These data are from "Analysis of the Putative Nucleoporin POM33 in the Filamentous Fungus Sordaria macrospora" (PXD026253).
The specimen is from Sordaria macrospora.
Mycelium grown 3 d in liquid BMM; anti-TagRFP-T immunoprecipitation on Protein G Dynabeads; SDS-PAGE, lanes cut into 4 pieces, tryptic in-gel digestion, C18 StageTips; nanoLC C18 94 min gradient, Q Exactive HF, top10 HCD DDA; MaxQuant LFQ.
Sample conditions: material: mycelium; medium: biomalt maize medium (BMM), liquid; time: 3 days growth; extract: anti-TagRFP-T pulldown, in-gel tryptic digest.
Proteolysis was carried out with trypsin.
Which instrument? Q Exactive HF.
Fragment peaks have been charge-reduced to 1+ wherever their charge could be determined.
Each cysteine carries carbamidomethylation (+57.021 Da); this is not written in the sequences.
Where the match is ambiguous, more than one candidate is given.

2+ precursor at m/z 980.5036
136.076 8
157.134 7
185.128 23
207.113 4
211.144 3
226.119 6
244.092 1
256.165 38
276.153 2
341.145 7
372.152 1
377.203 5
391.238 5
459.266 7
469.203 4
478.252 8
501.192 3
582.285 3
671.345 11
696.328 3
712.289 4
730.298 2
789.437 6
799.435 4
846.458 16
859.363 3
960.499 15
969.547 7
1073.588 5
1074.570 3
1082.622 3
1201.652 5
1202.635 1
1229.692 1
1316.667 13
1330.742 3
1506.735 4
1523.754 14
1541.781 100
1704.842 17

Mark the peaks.
y2 276.153, y3 377.203, y4 478.252, y7 789.437, y8 846.458, y9 960.499, y10 1073.588, y11 1201.652, y12 1316.667, y14 1541.781, y15 1704.842, b2 185.128, b3 256.165, a2 157.134, internal-PQ 226.119, internal-QD 244.092, internal-PQD 341.145, internal-QDQ 372.152, internal-PQDQ 469.203, internal-PQDQL 582.285, internal-PQDQLN 696.328, immonium Y 136.076

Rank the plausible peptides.
ALAYPQDQLNGPTLTTEK, probability 99%

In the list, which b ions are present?
b2 and b3.

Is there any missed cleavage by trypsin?
There are none.

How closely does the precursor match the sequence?
Calculated m/z 980.5047 implies an error of -1.2 ppm.

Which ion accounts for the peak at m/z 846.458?
m/z 846.458: y8, the last 8 residues (GPTLTTEK), charge 1+.